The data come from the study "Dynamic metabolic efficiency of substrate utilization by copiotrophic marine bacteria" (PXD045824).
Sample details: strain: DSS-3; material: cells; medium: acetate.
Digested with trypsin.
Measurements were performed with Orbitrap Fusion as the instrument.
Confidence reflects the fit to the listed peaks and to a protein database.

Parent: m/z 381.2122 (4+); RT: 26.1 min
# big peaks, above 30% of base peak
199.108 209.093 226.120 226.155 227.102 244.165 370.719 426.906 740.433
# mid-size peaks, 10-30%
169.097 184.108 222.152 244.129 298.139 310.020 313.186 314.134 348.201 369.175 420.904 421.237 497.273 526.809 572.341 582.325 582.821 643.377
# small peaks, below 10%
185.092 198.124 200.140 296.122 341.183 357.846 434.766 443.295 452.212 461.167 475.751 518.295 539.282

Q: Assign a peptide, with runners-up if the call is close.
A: DKPESPKPAEAKPK (confident, 99%)

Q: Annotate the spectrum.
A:
ion	m/z
internal PA	169.10
internal SP	185.09
internal AK	200.14
y4++	222.15
b2-H2O	226.12
y2-H2O	226.16
b2-NH3	227.10
b2	244.13
y2	244.17
internal PES-H2O	296.12
internal PAE	298.14
a3	313.19
internal PES	314.13
b3	341.18
internal PAEA	369.18
y7++	370.72
y12+++	426.91
y8++	434.77
y4	443.30
b4-H2O	452.21
b9++	475.75
internal PAEAK	497.27
y10-NH3++	518.30
y10++	526.81
internal PESPK	539.28
y5	572.34
y11-H2O++	582.33
y11-NH3++	582.82
y6	643.38
y7	740.43

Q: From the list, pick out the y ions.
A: y2, y4, y5, y6, y7, y8, y10 and y12.

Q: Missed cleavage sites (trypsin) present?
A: Zero.

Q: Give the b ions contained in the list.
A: b2, b3 and b9.

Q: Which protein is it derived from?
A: ABC transporter, ATP-binding protein (SPO2446, Q5LQP2, Ruegeria pomeroyi), residues 520 to 533.